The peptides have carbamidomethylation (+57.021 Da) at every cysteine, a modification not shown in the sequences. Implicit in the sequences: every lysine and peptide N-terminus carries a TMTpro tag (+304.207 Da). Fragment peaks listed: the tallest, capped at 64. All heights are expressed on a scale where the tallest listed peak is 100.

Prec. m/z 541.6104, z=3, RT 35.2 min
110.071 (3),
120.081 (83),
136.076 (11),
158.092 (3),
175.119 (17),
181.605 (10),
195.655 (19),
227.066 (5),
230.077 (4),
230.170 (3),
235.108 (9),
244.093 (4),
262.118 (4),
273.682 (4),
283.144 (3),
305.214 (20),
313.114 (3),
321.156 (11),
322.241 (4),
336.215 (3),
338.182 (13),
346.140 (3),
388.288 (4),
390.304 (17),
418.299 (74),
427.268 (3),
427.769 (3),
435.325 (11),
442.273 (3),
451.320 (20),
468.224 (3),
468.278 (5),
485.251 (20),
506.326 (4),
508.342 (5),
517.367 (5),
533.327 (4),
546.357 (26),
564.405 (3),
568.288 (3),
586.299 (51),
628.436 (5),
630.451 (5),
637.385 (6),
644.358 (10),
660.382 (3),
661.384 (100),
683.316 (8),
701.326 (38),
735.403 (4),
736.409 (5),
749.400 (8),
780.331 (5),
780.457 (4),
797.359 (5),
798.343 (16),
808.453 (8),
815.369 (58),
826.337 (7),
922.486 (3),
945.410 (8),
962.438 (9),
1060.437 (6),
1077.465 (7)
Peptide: IQDFNDTFYR - very strong
Precursor mass error: +2.0 ppm; Intensity explained: 77%; Backbone bonds with an ion: 9 of 9; Protein match: NEDD8-activating enzyme E1 catalytic subunit (Uba3, Q8C878); Position in protein: 148-157; Species: Mus musculus; Residues whose order the peaks leave open: none
Fragment annotation: 175.119 = y1, 338.182 = y2, 485.251 = y3, 586.299 = y4, 701.326 = y5, 815.369 = y6, 962.438 = y7, 1077.465 = y8, 418.299 = b1, 546.357 = b2, 661.384 = b3, 808.453 = b4, 158.092 = y1-NH3, 321.156 = y2-NH3, 468.224 = y3-NH3, 568.288 = y4-H2O, 683.316 = y5-H2O, 797.359 = y6-H2O, 798.343 = y6-NH3, 945.410 = y7-NH3, 1060.437 = y8-NH3, 644.358 = b3-NH3, 390.304 = a1, 780.457 = a4, 230.077 = internal ND, 244.093 = internal QD, 262.118 = internal FN, 120.081 = immonium F, 136.076 = immonium Y, 305.214 = tag ion

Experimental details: The sample was taken from Mus musculus. Conditions of this sample: multiplex: pooled TMTpro-16plex channels of mixed experimental conditions. Protease: trypsin. Instrument: Orbitrap Eclipse; fragmentation: HCD.